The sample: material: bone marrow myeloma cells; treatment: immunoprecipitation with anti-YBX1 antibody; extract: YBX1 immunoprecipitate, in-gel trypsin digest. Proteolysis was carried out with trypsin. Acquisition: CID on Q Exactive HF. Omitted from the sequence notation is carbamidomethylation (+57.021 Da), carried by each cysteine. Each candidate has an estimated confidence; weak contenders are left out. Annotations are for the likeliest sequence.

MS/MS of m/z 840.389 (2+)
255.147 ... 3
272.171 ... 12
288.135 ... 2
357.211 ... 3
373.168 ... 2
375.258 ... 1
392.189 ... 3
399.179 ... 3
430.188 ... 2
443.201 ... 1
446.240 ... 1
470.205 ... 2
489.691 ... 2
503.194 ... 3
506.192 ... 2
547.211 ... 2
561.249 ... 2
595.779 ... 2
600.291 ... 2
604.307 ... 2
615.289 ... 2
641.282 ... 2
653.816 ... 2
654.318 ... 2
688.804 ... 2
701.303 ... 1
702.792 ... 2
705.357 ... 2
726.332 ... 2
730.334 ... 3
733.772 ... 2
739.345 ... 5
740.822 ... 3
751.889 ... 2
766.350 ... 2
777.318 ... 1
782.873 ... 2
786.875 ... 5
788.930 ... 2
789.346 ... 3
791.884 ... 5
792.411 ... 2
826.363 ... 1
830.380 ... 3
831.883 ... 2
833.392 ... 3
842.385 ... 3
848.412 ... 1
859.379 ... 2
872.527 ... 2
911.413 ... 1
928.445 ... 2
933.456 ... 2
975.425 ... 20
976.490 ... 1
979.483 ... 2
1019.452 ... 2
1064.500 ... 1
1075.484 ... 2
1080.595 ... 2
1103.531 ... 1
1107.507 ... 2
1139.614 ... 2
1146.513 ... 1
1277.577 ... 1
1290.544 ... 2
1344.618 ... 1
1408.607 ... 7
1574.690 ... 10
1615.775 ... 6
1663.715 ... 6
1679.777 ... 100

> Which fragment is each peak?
[(272.17, "y2"), (777.32, "y6"), (975.43, "y8"), (1103.53, "y9"), (595.78, "y10²⁺"), (688.80, "y11²⁺"), (739.35, "y12²⁺"), (705.36, "b6"), (1408.61, "b12"), (255.15, "y2-NH3"), (730.33, "y12-H2O²⁺"), (1344.62, "b12-CH4SO"), (831.88, "precursor-NH3²⁺"), (1679.78, "precursor")]

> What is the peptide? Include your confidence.
TTTWSKPTM[Oxidation]QDDPR
How sure: firm, 99%

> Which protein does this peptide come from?
E3 ubiquitin-protein ligase NEDD4 (Nedd4, P46935), residues 430 to 443.

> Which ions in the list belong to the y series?
y2, y6, y8, y9, y10, y11 and y12.

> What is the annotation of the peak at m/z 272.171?
That peak, m/z 272.171, is y2: the last 2 residues (PR), charge 1+.

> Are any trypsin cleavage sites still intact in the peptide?
Missed cleavages: none.